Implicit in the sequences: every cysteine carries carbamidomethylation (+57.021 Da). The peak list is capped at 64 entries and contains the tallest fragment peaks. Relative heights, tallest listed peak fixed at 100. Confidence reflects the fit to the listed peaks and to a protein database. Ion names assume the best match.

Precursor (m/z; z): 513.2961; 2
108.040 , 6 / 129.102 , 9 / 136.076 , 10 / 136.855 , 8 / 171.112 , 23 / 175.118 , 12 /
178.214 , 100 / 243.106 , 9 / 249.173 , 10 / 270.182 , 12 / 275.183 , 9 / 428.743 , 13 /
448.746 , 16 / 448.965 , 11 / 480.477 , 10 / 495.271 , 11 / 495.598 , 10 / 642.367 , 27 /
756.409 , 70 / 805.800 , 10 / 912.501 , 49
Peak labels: 175.118 y1 +R, 642.367 y4 +QPK[GG], 756.409 y5 +N, 912.501 y7 +GV, 171.112 b2 +IG, 270.182 b3 +V, 243.106 internal NQ
Peptide matches:
1) IGVNQPK[GG]R, probability 99%
Explained intensity: 46% | Bond coverage: 5 of 7 | Organism: Homo sapiens | Neutral mass: 1024.578 Da | Order taken from the database: Q5-K7

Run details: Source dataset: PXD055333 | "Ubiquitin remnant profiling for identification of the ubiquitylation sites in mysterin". Sample source (organism): Homo sapiens. Experimental condition: strain: HEK293T; material: cells; genotype: mysterin RING finger mutant (H4014N) overexpression; extract: K-ε-GG ubiquitin remnant peptide enrichment. Protease for the digest: trypsin. Mass spectrometer: Orbitrap Fusion Lumos. Fragmentation method: HCD.